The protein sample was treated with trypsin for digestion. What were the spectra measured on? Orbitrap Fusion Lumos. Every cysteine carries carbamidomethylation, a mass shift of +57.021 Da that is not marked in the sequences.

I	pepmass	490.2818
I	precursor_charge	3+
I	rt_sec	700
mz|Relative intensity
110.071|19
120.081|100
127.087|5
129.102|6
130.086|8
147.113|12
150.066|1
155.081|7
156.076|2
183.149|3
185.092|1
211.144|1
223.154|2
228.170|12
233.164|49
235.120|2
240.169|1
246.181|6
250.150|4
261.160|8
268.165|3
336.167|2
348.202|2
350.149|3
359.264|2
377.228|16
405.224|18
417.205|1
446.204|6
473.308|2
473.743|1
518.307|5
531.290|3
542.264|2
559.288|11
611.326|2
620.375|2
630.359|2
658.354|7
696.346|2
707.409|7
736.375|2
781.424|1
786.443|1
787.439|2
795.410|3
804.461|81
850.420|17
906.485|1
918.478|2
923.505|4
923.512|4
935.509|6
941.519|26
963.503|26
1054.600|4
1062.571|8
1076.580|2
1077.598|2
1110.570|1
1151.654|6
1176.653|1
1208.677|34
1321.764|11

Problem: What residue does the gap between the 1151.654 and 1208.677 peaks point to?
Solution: Between the peaks lies a gap of 57.023, matching glycine (G), for which the residue mass is 57.021.

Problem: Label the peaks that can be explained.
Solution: 110.07 -> imm(H) | 120.08 -> imm(F) | 127.09 -> internal-GP-CO | 129.10 -> y1-H2O | 130.09 -> y1-NH3 | 147.11 -> y1 | 155.08 -> internal-GP | 183.15 -> internal-PL-CO | 185.09 -> internal-PS | 211.14 -> internal-PL | 228.17 -> y2-H2O | 233.16 -> a2 | 235.12 -> internal-HP | 246.18 -> y2 | 261.16 -> b2 | 268.17 -> internal-LGP | 348.20 -> internal-PLH | 359.26 -> y3 | 405.22 -> internal-GPLH | 446.20 -> internal-PSFN | 473.31 -> y4 | 559.29 -> internal-PSFNL | 620.38 -> y5 | 658.35 -> internal-PSFNLV | 707.41 -> y6 | 786.44 -> y7-H2O | 787.44 -> y7-NH3 | 804.46 -> y7 | 923.51 -> y8-H2O | 941.52 -> y8 | 1054.60 -> y9 | 1110.57 -> b10 | 1151.65 -> y10 | 1208.68 -> y11 | 1321.76 -> y12

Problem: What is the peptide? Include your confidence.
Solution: FLGPLHPSFNLVK
Match confidence: 99%
Runners-up: n/a

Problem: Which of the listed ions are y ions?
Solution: y1, y2, y3, y4, y5, y6, y7, y8, y9, y10, y11 and y12.

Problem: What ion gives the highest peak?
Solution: m/z 120.081 = imm(F); the immonium ion of phenylalanine.

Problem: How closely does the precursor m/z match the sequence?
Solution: Using the theoretical m/z of 490.2819, one obtains an error of -0.2 ppm.